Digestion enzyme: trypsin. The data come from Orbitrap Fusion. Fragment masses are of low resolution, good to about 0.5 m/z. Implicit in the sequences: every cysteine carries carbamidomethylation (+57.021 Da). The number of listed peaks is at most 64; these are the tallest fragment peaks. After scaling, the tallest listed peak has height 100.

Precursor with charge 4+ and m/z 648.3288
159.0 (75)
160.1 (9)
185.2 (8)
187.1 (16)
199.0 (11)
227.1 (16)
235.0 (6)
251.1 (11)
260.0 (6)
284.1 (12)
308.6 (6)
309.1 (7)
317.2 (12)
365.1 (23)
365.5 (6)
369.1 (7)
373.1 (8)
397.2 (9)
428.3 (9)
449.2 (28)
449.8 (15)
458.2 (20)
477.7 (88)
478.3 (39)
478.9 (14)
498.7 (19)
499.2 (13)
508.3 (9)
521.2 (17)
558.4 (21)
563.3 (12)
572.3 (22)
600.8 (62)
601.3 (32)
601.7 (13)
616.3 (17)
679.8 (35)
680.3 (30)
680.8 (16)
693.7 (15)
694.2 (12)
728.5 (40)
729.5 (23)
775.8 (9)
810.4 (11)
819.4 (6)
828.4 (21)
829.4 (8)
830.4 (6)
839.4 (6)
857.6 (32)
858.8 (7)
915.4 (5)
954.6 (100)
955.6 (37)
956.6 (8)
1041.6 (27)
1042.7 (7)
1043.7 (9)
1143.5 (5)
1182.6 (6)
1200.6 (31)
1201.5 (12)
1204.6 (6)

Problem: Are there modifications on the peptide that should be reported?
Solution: Nope.

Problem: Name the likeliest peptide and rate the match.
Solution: HPDEHLVSVEGWYSPEGIIQGIK (almost certain, 99%)

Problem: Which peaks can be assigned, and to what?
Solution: 317.2 y3+; 558.4 y5+; 728.5 y7+; 857.6 y8+; 954.6 y9+; 477.7 y9++; 1041.6 y10+; 1204.6 y11+; 235.0 b2+; 616.3 b5+; 308.6 b5++; 828.4 b7+; 915.4 b8+; 458.2 b8++; 1143.5 b10+; 572.3 b10++; 1200.6 b11+; 600.8 b11++; 694.2 b12++; 775.8 b13++; 428.3 y4-NH3+; 1182.6 b11-H2O+; 365.1 b6++ or y7++; 159.0 Imm-W; 729.5 y7+ isotope; 829.4 b7+ isotope; 858.8 y8+ isotope; 955.6 y9+ isotope; 1042.7 y10+ isotope; 1201.5 b11+ isotope

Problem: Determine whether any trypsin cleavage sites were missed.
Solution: There are none.

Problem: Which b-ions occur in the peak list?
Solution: b2, b5, b7, b8, b10, b11, b12 and b13.